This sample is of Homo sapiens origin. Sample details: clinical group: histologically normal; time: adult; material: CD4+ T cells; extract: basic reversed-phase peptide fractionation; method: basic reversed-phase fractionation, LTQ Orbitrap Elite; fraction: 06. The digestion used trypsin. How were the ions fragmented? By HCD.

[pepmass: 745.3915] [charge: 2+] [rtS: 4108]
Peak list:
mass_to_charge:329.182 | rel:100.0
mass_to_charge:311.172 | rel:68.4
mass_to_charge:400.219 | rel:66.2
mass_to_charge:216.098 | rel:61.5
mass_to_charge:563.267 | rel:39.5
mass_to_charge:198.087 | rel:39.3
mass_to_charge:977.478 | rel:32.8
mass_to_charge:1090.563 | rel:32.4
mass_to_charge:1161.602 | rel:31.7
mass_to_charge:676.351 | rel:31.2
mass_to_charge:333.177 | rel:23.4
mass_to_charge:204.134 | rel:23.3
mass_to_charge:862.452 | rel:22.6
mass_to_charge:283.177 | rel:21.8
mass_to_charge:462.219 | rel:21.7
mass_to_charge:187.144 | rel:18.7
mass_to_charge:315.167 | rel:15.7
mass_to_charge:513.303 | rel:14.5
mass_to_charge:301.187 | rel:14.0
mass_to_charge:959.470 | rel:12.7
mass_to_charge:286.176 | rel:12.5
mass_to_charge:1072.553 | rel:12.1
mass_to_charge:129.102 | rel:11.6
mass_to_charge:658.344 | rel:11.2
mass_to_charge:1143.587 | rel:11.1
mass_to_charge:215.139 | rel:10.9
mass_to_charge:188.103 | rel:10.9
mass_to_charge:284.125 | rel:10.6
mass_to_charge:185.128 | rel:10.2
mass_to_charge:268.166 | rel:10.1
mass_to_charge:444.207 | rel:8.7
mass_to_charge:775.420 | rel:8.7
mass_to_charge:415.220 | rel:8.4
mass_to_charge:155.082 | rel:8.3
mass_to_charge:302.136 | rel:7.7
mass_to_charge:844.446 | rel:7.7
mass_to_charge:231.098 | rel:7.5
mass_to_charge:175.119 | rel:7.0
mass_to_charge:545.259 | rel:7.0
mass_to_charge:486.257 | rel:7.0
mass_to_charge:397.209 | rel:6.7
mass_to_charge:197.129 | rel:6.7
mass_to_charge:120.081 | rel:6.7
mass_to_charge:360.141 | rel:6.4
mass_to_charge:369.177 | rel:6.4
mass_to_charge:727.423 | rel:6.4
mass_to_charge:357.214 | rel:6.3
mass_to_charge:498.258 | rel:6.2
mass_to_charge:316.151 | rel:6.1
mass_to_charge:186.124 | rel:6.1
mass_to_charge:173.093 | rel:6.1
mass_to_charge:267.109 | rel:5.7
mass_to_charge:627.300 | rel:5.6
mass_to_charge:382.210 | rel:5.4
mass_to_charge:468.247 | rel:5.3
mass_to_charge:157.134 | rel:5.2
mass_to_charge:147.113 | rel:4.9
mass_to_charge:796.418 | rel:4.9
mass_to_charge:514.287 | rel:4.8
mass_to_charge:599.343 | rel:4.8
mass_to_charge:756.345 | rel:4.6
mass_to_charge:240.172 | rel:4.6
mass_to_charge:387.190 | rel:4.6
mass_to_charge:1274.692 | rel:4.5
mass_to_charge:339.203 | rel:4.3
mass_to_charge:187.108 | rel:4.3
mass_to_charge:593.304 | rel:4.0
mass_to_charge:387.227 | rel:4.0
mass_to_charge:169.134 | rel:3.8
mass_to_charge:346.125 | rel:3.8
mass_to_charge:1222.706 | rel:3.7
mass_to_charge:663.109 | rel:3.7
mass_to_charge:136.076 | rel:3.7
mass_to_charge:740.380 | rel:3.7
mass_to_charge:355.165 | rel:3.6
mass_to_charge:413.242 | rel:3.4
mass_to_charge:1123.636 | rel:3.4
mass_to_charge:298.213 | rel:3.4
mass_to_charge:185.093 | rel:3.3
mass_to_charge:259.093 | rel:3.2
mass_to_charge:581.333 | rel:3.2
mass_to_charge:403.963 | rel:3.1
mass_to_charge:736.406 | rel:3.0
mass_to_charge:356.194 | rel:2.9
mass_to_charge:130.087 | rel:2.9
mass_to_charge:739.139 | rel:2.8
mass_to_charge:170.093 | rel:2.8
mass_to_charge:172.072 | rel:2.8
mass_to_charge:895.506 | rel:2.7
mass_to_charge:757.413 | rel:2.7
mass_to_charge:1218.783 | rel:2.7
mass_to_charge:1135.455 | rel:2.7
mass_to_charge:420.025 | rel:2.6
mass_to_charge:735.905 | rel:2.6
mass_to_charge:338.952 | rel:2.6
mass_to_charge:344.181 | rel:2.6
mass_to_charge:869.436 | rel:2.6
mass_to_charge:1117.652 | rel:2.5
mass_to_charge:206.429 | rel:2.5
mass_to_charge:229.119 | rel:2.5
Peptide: [Carbamyl]-ATLALDSVLTEEGK
Confidence in the match: 99%
Modified residues: carbamylation on the N-terminus
Mass error: +0.9 ppm
From protein: A-kinase anchor protein 13 (AKAP13, Q12802)
Position in protein: 900-913
Taxon: Homo sapiens
Neutral mass: 1488.768 Da
Stretches of unproven order: A1-T2
Marked peaks: 129.102 [y1-H2O]; 130.087 [y1-NH3]; 147.113 [y1]; 157.134 [int LA-CO]; 185.128 [int LA]; 186.124 [y2-H2O]; 187.108 [y2-NH3]; 187.144 [int TL-CO]; 188.103 [a2]; 197.129 [int TL-H2O]; 198.087 [b2-H2O]; 204.134 [y2]; 215.139 [int TL]; 216.098 [b2]; 229.119 [int LD]; 231.098 [int TE]; 259.093 [int EE]; 268.166 [int TLA-H2O]; 284.125 [int DSV-H2O]; 286.176 [int TLA]; 298.213 [int LAL]; 301.187 [a3]; 302.136 [int DSV]; 311.172 [b3-H2O]; 315.167 [y3-H2O]; 316.151 [y3-NH3]; 329.182 [b3]; 333.177 [y3]; 344.181 [int LTE]; 360.141 [int TEE]; 382.210 [b4-H2O]; 387.190 [int ALDS]; 400.219 [b4]; 413.242 [int LALD]; 415.220 [int LDSV]; 444.207 [y4-H2O]; 462.219 [y4]; 513.303 [b5]; 545.259 [y5-H2O]; 563.267 [y5]; 658.344 [y6-H2O]; 676.351 [y6]; 757.413 [y7-H2O]; 775.420 [y7]; 796.418 [b8-H2O]; 844.446 [y8-H2O]; 862.452 [y8]; 959.470 [y9-H2O]; 977.478 [y9]; 1072.553 [y10-H2O]; 1090.563 [y10]; 1143.587 [y11-H2O]; 1161.602 [y11]; 1274.692 [y12]